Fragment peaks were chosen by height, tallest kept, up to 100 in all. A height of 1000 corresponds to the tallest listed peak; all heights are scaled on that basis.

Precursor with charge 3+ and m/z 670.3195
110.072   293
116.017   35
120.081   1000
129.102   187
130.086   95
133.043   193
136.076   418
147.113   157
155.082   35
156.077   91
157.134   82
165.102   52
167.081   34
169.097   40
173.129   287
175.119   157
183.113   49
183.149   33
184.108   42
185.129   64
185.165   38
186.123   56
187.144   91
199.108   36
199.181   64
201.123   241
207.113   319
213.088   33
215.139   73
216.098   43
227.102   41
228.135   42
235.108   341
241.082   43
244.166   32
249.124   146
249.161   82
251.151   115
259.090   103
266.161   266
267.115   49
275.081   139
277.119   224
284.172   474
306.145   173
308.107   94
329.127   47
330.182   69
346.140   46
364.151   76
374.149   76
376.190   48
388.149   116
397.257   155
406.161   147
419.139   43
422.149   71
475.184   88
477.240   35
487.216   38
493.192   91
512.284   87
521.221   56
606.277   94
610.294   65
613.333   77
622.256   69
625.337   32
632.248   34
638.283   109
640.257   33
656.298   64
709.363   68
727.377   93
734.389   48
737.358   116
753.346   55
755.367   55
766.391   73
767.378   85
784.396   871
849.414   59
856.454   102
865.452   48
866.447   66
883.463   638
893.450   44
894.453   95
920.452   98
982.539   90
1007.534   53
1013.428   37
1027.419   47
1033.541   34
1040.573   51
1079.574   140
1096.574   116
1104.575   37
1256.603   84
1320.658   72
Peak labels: 147.113 [y1 +K]; 284.172 [y2 +H]; 397.257 [y3 +I]; 512.284 [y4 +D]; 613.333 [y5 +T]; 727.377 [y6 +N]; 784.396 [y7 +G]; 883.463 [y8 +V]; 982.539 [y9 +V]; 1096.574 [y10 +N]; 1256.603 [y11 +C[Carbamidomethyl]]; 201.123 [b2 +IS]; 477.240 [b4 +FE]; 606.277 [b5 +E]; 753.346 [b6 +F]; 1027.419 [b8 +C[Carbamidomethyl]N]; 129.102 [y1-H2O]; 130.086 [y1-NH3]; 266.161 [y2-H2O]; 709.363 [y6-H2O]; 766.391 [y7-H2O]; 865.452 [y8-H2O]; 183.113 [b2-H2O]; 330.182 [b3-H2O]; 173.129 [a2]; 207.113 [internal SF-CO]; 216.098 [internal NT]; 235.108 [internal SF]; 241.082 [internal EE-H2O]; 249.124 [internal FE-CO]; 251.151 [internal IH]; 259.090 [internal EE]; 275.081 [internal C[Carbamidomethyl]N]; 277.119 [internal FE]; 308.107 [internal FC[Carbamidomethyl]]; 346.140 [internal SFE-H2O]; 364.151 [internal SFE]; 374.149 [internal C[Carbamidomethyl]NV]; 388.149 [internal GNTD]; 406.161 [internal FEE]; 422.149 [internal FC[Carbamidomethyl]N]; 493.192 [internal SFEE]; 521.221 [internal FC[Carbamidomethyl]NV]; 110.072 [imm H]; 120.081 [imm F]; 133.043 [imm C(cam)]
Peptide call: ISFEEFC[Carbamidomethyl]NVVGNTDIHK
Chance of being right: 99%
Formula: C88H133N23O29S
Bond coverage: 14 of 16
Observed mass: 2007.937 Da

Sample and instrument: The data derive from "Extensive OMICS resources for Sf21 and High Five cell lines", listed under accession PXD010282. Species listed for the study: Spodoptera frugiperda and Trichoplusia ni. Sample details: strain: Sf21; material: cells; extract: tryptic peptides, high pH reversed-phase prefractionated; method: MaxQuant Andromeda peak list, HCD FTMS. The proteins were cleaved with trypsin. The peak lists were processed by MaxQuant, which moves fragments of known charge to their 1+ m/z.